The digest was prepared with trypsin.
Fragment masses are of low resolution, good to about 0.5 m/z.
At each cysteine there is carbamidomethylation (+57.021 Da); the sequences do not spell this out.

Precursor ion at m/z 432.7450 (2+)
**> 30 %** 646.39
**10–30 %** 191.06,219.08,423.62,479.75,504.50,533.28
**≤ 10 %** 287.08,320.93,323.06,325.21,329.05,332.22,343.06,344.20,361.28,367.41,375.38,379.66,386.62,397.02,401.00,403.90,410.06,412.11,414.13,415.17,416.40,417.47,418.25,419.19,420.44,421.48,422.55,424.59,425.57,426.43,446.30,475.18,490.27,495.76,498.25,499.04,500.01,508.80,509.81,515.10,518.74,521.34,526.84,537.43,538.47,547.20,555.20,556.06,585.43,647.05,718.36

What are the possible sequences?
AFLSAVEK
Estimated probability: 0.99

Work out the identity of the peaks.
446.30 y4 | 533.28 y5 | 646.39 y6 | 219.08 b2 | 332.22 b3 | 419.19 b4 | 191.06 a2 | 423.62 p-H2O++

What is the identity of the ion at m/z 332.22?
The signal at m/z 332.22 corresponds to b3, namely the first 3 residues (AFL), charge 1+.

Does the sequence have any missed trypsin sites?
No, none.